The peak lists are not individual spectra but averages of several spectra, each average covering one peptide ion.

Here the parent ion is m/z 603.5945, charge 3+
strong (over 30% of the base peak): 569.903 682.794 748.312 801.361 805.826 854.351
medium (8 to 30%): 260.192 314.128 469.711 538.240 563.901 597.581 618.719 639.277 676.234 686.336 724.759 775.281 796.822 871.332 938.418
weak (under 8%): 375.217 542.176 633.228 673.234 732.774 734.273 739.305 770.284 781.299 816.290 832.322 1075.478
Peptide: TPDMSAMHHDSSHDLK - 99%
Elemental formula: C73H113N23O27S2 | Calculated mass: 1807.7618 Da | Explained intensity: 83% | Bonds covered: 11 of 15 | Order not fixed by the main ion series: A6-M7, S11-H13, L15-K16
Matched peaks:
y2: 260.192
y3: 375.217
y6: 686.336
y7: 801.361
y8: 938.418
y8 2+: 469.711
y9: 1075.478
y9 2+: 538.240
y11 2+: 639.277
y12 2+: 682.794
y13 2+: 748.312
y14 2+: 805.826
y15 2+: 854.351
y15 3+: 569.903
b3: 314.128
b7: 734.273
b8: 871.332
b14 2+: 775.281
y13-H2O 2+: 739.305
y14-H2O 2+: 796.822
prec-H2O 3+: 597.581
int. PDMSAM: 633.228

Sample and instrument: organism=Zea mays. Frag. method: CID.